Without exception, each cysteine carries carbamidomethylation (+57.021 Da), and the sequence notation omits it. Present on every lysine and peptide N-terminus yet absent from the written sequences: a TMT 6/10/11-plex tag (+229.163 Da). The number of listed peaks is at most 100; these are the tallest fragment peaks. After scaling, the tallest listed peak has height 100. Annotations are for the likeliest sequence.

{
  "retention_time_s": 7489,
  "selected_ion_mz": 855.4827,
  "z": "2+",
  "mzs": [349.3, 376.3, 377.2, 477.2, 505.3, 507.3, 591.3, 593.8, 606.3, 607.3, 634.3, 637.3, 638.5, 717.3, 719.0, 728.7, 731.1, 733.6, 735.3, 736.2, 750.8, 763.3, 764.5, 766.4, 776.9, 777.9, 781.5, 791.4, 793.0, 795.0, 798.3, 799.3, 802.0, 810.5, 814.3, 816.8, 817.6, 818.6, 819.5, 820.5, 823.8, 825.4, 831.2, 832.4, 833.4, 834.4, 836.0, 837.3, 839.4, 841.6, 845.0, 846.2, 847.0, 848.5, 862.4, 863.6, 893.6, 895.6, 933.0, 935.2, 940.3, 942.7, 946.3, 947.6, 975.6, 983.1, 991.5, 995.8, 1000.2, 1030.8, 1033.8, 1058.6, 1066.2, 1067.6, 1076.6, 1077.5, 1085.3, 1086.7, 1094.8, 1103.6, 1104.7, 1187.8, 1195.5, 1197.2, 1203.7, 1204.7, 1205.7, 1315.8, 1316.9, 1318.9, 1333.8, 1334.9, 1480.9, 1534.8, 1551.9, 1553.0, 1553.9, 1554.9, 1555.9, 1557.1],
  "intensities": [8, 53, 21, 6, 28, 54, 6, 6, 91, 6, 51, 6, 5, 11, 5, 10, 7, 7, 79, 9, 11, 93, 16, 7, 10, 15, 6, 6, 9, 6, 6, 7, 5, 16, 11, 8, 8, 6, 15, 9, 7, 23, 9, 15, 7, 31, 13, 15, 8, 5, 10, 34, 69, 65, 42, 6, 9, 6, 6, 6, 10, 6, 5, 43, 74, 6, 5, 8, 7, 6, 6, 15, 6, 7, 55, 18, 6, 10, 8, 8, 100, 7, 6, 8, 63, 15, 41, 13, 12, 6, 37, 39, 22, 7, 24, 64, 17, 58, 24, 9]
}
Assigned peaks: 349.3 (a1) | 376.3 (y1) | 477.2 (a2) | 505.3 (b2) | 507.3 (y2) | 606.3 (y3 or a3) | 634.3 (b3) | 735.3 (y4) | 736.2 (y4 M+1) | 763.3 (b4) | 846.2 (precursor-H2O^2) | 848.5 (y5) | 862.4 (b5) | 863.6 (b5 M+1) | 947.6 (y6) | 975.6 (b6) | 1058.6 (y7-H2O) | 1076.6 (y7) | 1077.5 (y7 M+1) | 1086.7 (b7-H2O) | 1104.7 (b7) | 1203.7 (b8) | 1204.7 (b8 M+1) | 1205.7 (y8) | 1315.8 (y9-H2O) | 1316.9 (y9-H2O M+1) | 1333.8 (y9) | 1334.9 (b9)
ID: FQEEVLEVMK
Certainty: confident
Mods: only the fixed ones | Elemental formula: C72[13C]8H130N14[15N]2O22S | Theoretical neutral mass: 1708.9475 Da | Mass error: +1.9 ppm | Cleavages seen: 9 of 9 | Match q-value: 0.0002 | Order not fixed by the main ion series: none

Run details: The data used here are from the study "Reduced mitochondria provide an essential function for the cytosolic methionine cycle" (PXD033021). Organism(s): Paratrimastix pyriformis. The sample: material: cells; tmt channels: differential centrifugation subcellular fractions (LOPIT). The digest was prepared with trypsin. The measurements used Orbitrap Fusion as the mass spectrometer and CID for fragmentation. MS2 resolution: low (0.5 m/z tolerance).